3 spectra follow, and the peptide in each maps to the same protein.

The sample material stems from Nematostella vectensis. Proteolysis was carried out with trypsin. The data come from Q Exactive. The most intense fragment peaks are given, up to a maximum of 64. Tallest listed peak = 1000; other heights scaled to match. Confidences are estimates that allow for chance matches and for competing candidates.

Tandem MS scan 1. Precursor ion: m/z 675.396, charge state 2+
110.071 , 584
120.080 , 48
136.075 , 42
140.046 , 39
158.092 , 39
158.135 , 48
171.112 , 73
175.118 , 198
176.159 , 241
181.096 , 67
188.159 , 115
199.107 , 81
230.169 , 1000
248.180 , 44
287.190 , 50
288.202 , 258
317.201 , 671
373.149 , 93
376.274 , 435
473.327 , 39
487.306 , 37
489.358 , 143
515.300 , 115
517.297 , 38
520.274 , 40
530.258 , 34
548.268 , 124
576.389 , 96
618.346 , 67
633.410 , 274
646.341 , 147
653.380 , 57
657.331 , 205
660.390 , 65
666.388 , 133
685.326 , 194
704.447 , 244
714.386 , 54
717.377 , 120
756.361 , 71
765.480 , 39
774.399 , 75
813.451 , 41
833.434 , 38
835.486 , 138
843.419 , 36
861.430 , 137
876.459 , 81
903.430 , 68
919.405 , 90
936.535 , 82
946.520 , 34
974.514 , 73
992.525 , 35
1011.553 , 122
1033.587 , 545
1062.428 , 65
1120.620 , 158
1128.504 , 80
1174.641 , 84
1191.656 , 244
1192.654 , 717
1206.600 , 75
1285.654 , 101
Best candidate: [TMT6plex]-SPTMAGSIK[TMT6plex]
Assignment confidence: 0.99
Peak annotations:
376.274	y1
489.358	y2
576.389	y3
633.410	y4
704.447	y5
835.486	y6
936.535	y7
1033.587	y8
517.297	y8^2
317.201	b1
515.300	b3
646.341	b4
717.377	b5
774.399	b6
861.430	b7
974.514	b8
843.419	b7-H2O
487.306	a3
618.346	a4
833.434	a7
946.520	a8
666.388	precursor-H2O^2
230.169	cleaved tag

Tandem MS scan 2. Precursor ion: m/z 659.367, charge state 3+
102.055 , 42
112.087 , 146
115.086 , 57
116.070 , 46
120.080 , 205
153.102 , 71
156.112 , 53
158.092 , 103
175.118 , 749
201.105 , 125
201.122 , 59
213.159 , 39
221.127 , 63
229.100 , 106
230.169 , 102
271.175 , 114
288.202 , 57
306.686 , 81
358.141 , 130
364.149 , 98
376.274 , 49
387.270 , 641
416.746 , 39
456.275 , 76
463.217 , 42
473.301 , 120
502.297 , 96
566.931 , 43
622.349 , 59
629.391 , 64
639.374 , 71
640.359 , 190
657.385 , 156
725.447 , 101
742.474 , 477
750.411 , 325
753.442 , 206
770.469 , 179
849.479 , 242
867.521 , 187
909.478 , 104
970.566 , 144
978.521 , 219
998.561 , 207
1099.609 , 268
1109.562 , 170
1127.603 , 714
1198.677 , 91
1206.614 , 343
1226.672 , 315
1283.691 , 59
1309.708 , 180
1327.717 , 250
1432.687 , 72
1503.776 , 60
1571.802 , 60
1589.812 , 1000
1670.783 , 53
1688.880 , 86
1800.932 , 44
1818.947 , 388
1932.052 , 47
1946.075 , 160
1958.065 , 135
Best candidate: [TMT6plex]-SRPSLPMEVTFDVLR
Assignment confidence: 0.99
Peak annotations:
175.118	y1
288.202	y2
387.270	y3
502.297	y4
750.411	y6
849.479	y7
978.521	y8
1109.562	y9
1206.614	y10
1503.776	y13
473.301	b2
657.385	b4
770.469	b5
867.521	b6
998.561	b7
1127.603	b8
1226.672	b9
1327.717	b10
1589.812	b12
1688.880	b13
158.092	y1-NH3
271.175	y2-NH3
456.275	b2-NH3
639.374	b4-H2O
640.359	b4-NH3
753.442	b5-NH3
1309.708	b10-H2O
1571.802	b12-H2O
629.391	a4
742.474	a5
970.566	a7
1099.609	a8
1198.677	a9
201.105	PM-CO internal
201.122	SL internal
213.159	VL internal
229.100	PM internal
358.141	PME internal
364.149	TFD internal
463.217	VTFD internal
102.055	E immonium
112.087	R-NH3 immonium
120.080	F immonium
230.169	cleaved tag

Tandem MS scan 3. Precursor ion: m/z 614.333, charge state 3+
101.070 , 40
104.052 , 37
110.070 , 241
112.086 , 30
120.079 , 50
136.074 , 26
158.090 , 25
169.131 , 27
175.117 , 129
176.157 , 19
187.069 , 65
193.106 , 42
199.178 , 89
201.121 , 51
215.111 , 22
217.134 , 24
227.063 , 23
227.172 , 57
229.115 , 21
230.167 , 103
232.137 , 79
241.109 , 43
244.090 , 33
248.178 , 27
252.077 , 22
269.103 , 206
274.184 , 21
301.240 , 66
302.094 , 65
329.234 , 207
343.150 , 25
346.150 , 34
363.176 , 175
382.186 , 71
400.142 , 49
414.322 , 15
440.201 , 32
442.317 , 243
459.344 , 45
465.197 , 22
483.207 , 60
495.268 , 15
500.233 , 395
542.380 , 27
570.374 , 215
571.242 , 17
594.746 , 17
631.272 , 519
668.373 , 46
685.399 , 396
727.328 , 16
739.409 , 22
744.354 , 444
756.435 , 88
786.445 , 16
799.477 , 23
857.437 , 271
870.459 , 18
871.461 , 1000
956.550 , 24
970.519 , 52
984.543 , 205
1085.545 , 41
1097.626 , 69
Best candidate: [TMT6plex]-VLQDADILIMHMGR
Assignment confidence: 0.99
Peak annotations:
175.117	y1
232.137	y2
363.176	y3
500.233	y4
631.272	y5
744.354	y6
857.437	y7
970.519	y8
1085.545	y9
329.234	b1
442.317	b2
570.374	b3
685.399	b4
756.435	b5
871.461	b6
984.543	b7
1097.626	b8
158.090	y1-NH3
215.111	y2-NH3
346.150	y3-NH3
483.207	y4-NH3
727.328	y6-NH3
668.373	b4-NH3
739.409	b5-NH3
301.240	a1
414.322	a2
542.380	a3
956.550	a7
187.069	DA internal
199.178	IL-CO internal
201.121	DI-CO internal
227.172	IL internal
229.115	DI internal
241.109	MH-CO internal
244.090	QD internal
269.103	MH internal
302.094	DAD internal
382.186	IMH internal
400.142	MHM internal
495.268	LIMH internal
101.070	Q immonium
104.052	M immonium
110.070	H immonium
112.086	R-NH3 immonium
230.167	cleaved tag

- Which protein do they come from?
  L-fucose kinase (NEMVEDRAFT_v1g168454, A7SAS0).

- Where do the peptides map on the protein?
  VLQDADILIMHMGR (83-96), SRPSLPMEVTFDVLR (864-878), SPTMAGSIK (1000-1008).

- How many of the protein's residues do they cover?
  Residue count: 38 covered of 1040 total (4%).